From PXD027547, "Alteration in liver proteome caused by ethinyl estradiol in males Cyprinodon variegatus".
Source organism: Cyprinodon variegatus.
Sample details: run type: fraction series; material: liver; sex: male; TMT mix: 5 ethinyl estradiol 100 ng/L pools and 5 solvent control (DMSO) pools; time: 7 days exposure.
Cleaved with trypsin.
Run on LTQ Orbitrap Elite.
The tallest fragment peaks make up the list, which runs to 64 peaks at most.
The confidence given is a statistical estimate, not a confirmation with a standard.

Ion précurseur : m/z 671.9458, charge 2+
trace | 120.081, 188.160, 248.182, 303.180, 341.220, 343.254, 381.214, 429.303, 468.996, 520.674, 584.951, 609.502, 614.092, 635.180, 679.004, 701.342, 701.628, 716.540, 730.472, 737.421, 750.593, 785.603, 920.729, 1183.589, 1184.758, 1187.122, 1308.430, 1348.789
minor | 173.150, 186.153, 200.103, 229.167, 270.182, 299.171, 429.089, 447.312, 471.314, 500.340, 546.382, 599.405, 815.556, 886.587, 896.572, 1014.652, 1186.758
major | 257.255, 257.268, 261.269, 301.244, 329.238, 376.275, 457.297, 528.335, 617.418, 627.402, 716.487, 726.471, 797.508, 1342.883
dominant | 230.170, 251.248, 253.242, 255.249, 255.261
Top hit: [+229.1629]-VQAVVAVAK[+229.1629] (0.99)
Formula: C56[13C]8H113N13[15N]2O15
Monoisotopic mass: 1341.8750 Da
Precursor mass error: +1.5 ppm
Precursor neutral mass: 1341.877 Da
Fragment annotation:
m/z 230.17: cleaved tag
m/z 270.18: int AVV
m/z 299.17: int QAV
m/z 301.24: a1
m/z 329.24: b1
m/z 341.22: int AVVA
m/z 376.28: y1
m/z 429.30: a2
m/z 447.31: y2
m/z 457.30: b2
m/z 500.34: a3
m/z 528.34: b3
m/z 546.38: y3
m/z 599.41: y4-18
m/z 617.42: y4
m/z 627.40: b4
m/z 716.49: y5
m/z 726.47: b5
m/z 797.51: b6
m/z 815.56: y6
m/z 886.59: y7
m/z 896.57: b7
m/z 1014.65: y8
m/z 1342.88: p